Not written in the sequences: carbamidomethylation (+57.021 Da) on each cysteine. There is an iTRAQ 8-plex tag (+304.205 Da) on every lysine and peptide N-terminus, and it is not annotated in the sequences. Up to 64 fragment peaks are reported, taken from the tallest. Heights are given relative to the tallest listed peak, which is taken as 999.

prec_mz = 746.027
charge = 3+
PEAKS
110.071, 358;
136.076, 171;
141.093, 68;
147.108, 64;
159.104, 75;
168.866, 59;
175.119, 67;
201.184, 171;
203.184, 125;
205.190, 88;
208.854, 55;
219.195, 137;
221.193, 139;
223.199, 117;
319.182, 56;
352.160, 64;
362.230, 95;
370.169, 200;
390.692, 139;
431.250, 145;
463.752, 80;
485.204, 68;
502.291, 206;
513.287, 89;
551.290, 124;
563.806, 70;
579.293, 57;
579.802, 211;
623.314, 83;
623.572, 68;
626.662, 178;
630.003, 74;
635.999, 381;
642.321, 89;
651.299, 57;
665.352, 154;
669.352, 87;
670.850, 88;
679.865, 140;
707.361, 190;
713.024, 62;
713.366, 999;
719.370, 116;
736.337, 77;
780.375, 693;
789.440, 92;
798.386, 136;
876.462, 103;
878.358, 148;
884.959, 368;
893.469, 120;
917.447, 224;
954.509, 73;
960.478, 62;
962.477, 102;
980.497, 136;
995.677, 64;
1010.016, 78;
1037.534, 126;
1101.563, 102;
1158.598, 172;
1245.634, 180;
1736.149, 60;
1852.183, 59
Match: GS(ph)AYDLSGPSKDHVD (confident, 99%)
Elemental formula: C79[13C]14H147N24[15N]2O35P; Theoretical neutral mass: 2235.0670 Da; Neutral mass: 2235.059 Da; Residues the ladder does not order: S2-D5, P9-K11, H13-D15
Fragment assignments: 713.366 -> precursor-H3PO4 3+, 780.375 -> b5-H3PO4, 884.959 -> b12-H3PO4 2+, 110.071 -> Imm-H, 579.802 -> y8 2+, 502.291 -> b3-H3PO4, 370.169 -> y3, 1245.634 -> y9, 1158.598 -> y8, 136.076 -> Imm-Y, 665.352 -> b4-H3PO4, 878.358 -> b5, 431.250 -> b2-H3PO4, 679.865 -> y10 2+, 980.497 -> b7-H3PO4, 1037.534 -> b8-H3PO4, 551.290 -> y7 2+, 893.469 -> b6-H3PO4, 876.462 -> b11 2+, 1101.563 -> y7, 362.230 -> b1, 670.850 -> y10-H2O 2+, 623.314 -> y9 2+, 485.204 -> y4, 352.160 -> y3-H2O

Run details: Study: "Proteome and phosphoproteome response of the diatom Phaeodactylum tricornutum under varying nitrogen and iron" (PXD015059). Material from Phaeodactylum tricornutum was analysed. Recorded for this sample: material: cells; fraction: fraction 2. Run on LTQ Orbitrap Velos.